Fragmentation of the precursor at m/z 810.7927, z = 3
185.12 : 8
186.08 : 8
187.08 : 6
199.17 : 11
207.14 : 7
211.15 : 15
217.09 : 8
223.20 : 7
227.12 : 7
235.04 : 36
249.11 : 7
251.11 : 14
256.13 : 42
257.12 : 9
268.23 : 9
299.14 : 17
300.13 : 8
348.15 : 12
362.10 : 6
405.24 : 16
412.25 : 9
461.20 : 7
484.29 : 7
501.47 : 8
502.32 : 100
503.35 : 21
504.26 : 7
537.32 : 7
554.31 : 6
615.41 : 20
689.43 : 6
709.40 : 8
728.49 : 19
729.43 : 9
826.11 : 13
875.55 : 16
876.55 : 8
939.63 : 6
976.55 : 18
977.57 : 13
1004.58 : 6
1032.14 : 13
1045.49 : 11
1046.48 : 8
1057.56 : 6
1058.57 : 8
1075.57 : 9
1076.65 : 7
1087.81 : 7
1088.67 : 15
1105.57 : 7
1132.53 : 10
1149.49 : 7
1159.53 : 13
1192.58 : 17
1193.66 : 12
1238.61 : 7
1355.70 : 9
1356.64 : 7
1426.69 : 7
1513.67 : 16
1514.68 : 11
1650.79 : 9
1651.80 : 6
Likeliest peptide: AALLNAILHSAYSETFLLPHLK(+8.01)
Reliability: confident, 99%
Alternative assignments: none
Elemental formula: C108[13C]6H180N26[15N]2O30; Theoretical neutral mass: 2429.3562 Da; Error: +0.0 ppm; Explained intensity: 62%; Source protein: Nucleolar protein 11 (NOL11, Q9H8H0); Species: Homo sapiens; Neutral mass: 2429.356 Da; Order taken from the database: A1-L3, N5-A6, L21-K22
Assignments: 268.23 [y2], 405.24 [y3], 502.32 [y4], 615.41 [y5], 728.49 [y6], 875.55 [y7], 976.55 [y8], 1105.57 [y9], 1192.58 [y10], 1355.70 [y11], 1426.69 [y12], 1513.67 [y13], 1650.79 [y14], 826.11 [y14 2+], 256.13 [b3], 185.12 [b4 2+], 554.31 [b6], 1004.58 [b10], 1075.57 [b11], 1238.61 [b12], 251.11 [y2-NH3], 484.29 [y4-H2O], 537.32 [b6-NH3], 1057.56 [b11-H2O], 1058.57 [b11-NH3], 503.35 [y4 isotope], 729.43 [y6 isotope], 876.55 [y7 isotope], 977.57 [y8 isotope], 1076.65 [b11 isotope], 1193.66 [y10 isotope], 1356.64 [y11 isotope], 1514.68 [y13 isotope], 1651.80 [y14 isotope]

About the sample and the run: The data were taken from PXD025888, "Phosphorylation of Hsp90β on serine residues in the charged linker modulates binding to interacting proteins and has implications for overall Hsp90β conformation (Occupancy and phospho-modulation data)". The material is from Homo sapiens. Which instrument? Orbitrap Fusion. Fragment tolerance: 0.5 m/z.